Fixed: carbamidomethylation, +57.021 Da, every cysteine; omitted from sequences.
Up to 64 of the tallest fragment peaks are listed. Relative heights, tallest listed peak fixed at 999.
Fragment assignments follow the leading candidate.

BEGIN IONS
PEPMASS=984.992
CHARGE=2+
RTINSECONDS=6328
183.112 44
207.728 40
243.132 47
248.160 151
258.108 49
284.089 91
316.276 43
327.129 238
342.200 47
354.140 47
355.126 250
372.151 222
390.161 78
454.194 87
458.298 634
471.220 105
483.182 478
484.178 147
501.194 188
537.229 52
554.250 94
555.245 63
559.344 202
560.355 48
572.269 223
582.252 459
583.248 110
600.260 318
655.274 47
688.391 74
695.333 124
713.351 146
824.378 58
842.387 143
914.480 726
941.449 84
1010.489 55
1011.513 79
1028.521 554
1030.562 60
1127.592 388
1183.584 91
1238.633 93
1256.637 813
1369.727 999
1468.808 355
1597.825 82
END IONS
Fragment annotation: y2 +TK = 248.16, y4 +PI = 458.30, y5 +T = 559.34, y6 +E = 688.39, y8 +PE = 914.48, y9 +N = 1028.52, y10 +V = 1127.59, y11 +E = 1256.64, y12 +I = 1369.73, y13 +V = 1468.81, y14 +Q(deam) = 1597.83, b4 = 372.15, b5 +Q(deam) = 501.19, b6 +V = 600.26, b7 +I = 713.35, b8 +E = 842.39, b9 +V = 941.45, y9-NH3 = 1011.51, y11-H2O = 1238.63, b3-NH3 = 284.09, b4-H2O = 354.14, b4-NH3 = 355.13, b5-H2O = 483.18, b6-H2O = 582.25, b7-H2O = 695.33, b8-H2O = 824.38, a6 = 572.27, internal IE = 243.13, internal GAQ(deam) = 258.11, internal Q(deam)VI = 342.20
ID: ENGAQ(deam)VIEVNPEETPITK
Estimated confidence: 65%
Other candidates: EN(deam)GAQVIEVNPEETPITK, probability 35%
Species: Aquifex aeolicus

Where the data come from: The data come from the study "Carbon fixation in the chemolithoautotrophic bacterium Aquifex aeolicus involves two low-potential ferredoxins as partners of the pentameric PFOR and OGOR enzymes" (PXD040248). Sample species: Aquifex aeolicus. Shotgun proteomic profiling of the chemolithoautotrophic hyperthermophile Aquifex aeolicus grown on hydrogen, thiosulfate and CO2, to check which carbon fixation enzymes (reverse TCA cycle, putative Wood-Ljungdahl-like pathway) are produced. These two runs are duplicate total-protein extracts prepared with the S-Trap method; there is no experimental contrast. Sample details: strain: VF5; material: cells; medium: SME mineral medium with thiosulfate under H2/CO2; time: late exponential phase; extract: total protein extract (5% SDS), S-Trap digestion. Proteolytic enzyme: trypsin. The measurements used Q Exactive as the mass spectrometer and HCD for fragmentation.